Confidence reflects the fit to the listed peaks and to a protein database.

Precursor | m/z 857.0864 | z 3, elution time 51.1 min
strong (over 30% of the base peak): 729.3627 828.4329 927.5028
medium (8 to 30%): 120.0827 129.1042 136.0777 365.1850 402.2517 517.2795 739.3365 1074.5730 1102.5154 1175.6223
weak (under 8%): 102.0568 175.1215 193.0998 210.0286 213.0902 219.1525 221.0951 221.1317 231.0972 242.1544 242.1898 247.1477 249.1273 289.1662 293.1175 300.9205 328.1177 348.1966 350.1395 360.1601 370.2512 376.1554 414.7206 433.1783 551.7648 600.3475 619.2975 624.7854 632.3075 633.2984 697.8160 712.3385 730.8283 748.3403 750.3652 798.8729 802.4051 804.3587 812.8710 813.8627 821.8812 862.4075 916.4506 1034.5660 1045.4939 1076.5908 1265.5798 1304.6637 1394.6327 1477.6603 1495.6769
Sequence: GALKTESDNEGYETFVVPDDIGGR
ID confidence: confident, 99%
Mods: none
Molecular formula: C110H169N29O42
Monoisotopic mass: 2568.1980 Da
Mass error: +15.3 ppm
Bonds covered: 18 of 23
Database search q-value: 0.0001
Protein match: Glucose-6-phosphate isomerase (pgi, A0A1D2LA04)
Organism: Brochothrix thermosphacta
Measured neutral mass: 2568.237 Da
Marked peaks: 175.1215 is y_1+ | 289.1662 is y_3+ | 402.2517 is y_4+ | 517.2795 is y_5+ | 632.3075 is y_6+ | 729.3627 is y_7+ | 365.1850 is y_7++ | 828.4329 is y_8+ | 414.7206 is y_8++ | 927.5028 is y_9+ | 1074.5730 is y_10+ | 1175.6223 is y_11+ | 1304.6637 is y_12+ | 242.1544 is b_3+ | 370.2512 is b_4+ | 600.3475 is b_6+ | 802.4051 is b_8+ | 916.4506 is b_9+ | 1045.4939 is b_10+ | 1102.5154 is b_11+ | 551.7648 is b_11++ | 1265.5798 is b_12+ | 633.2984 is b_12++ | 1394.6327 is b_13+ | 697.8160 is b_13++ | 1495.6769 is b_14+ | 748.3403 is b_14++ | 821.8812 is b_15++ | 712.3385 is y_7-NH3+ | 624.7854 is b_12-NH3++ | 1477.6603 is b_14-H2O+ | 739.3365 is b_14-H2O++ | 812.8710 is b_15-H2O++ | 862.4075 is b_16-H2O++ | 193.0998 is internal-GY-CO | 213.0902 is internal-PD | 219.1525 is internal-FV-CO | 221.0951 is internal-GY | 221.1317 is internal-TF-CO | 242.1898 is internal-LK | 247.1477 is internal-FV | 249.1273 is internal-TF | 293.1175 is internal-YE | 328.1177 is internal-PDD | 348.1966 is internal-TFV | 350.1395 is internal-EGY | 102.0568 is E immonium | 120.0827 is F immonium | 136.0777 is Y immonium

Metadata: Conditions of this sample: material: bacterial cells; medium: meat simulation medium; time: exponential growth phase. Proteins were subjected to digestion with trypsin. These are HCD spectra acquired on Q Exactive HF-X.